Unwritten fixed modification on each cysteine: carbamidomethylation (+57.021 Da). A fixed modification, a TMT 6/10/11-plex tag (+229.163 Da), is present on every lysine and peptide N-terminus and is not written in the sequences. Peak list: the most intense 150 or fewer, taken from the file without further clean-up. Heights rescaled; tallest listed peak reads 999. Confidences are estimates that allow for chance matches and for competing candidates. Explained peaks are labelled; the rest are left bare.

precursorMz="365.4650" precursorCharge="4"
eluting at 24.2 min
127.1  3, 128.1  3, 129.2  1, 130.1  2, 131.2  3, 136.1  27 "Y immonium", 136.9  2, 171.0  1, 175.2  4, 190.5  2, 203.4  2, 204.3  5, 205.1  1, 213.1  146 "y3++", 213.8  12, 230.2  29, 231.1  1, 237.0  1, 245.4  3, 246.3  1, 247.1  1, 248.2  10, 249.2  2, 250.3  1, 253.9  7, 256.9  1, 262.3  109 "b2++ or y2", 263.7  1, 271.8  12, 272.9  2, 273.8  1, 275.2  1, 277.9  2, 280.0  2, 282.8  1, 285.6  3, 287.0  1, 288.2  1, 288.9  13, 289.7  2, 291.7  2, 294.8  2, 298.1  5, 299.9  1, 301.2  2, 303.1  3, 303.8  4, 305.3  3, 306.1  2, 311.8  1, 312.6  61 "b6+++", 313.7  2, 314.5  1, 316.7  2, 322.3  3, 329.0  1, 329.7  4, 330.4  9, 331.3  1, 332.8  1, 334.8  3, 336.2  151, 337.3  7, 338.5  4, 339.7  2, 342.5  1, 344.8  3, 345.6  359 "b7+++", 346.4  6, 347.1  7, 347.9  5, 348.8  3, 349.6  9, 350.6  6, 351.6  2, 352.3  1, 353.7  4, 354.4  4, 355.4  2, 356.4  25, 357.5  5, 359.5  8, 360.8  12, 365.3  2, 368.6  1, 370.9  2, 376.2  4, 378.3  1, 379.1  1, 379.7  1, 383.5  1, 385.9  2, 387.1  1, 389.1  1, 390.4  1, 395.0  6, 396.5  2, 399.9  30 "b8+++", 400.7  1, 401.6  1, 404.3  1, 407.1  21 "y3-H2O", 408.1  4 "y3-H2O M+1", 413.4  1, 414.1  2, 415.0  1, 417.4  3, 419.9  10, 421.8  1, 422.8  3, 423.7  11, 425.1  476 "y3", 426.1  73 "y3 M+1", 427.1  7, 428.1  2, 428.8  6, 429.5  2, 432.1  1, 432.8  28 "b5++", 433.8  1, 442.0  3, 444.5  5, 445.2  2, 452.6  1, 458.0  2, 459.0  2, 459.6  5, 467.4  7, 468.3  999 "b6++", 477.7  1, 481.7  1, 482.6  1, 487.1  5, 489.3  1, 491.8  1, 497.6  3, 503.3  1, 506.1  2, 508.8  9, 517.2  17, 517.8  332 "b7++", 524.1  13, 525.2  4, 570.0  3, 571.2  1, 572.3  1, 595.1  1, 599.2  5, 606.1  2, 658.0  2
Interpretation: RHVIEAVYSR
Match probability: 0.90
Error: +0.2 ppm; Backbone bonds with an ion: 4 of 9; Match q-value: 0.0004; Protein's organism: Mus musculus; Measured neutral mass: 1457.831 Da

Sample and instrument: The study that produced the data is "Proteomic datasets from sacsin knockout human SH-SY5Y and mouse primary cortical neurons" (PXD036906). The biological source of the sample is Mus musculus. The protease here was trypsin. Frag. method: CID. Fragment masses are of low resolution, good to about 0.5 m/z.